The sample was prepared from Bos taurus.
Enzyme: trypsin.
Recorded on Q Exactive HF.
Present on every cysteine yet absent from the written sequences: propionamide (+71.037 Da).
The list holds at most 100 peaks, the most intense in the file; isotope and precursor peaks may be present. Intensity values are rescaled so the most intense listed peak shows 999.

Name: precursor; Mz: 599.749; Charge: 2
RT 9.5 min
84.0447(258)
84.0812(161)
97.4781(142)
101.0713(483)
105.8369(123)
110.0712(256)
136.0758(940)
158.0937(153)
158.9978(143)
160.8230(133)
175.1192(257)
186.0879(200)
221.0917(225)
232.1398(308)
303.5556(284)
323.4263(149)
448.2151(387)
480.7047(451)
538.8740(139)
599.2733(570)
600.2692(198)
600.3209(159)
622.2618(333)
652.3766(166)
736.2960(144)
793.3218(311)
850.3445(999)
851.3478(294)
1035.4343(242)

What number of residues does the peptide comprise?
Number of residues: 11.

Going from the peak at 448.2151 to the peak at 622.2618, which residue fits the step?
With a residue mass of 174.0463, cysteine (C) with propionamide matches the gap of 174.0467.

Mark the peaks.
y1	175.1192
y2	232.1398
y4	448.2151
y5	622.2618
y6	736.2960
y7	793.3218
y8	850.3445
y10	1035.4343
b2	221.0917
y1-17	158.0937
y9-18^2	480.7047
internal GQ	186.0879
Imm-E-18	84.0447
Imm-Q	101.0713
Imm-Y	136.0758
y8 M+1	851.3478

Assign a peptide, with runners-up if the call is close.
{"YGQGGNCSEGR": "very high, 99%"}

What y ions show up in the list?
y1, y2, y4, y5, y6, y7, y8 and y10.

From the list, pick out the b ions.
b2.

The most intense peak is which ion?
Peak m/z 850.3445 -> y8: the last 8 residues (GGNCSEGR), charge 1+.

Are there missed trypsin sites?
No, none.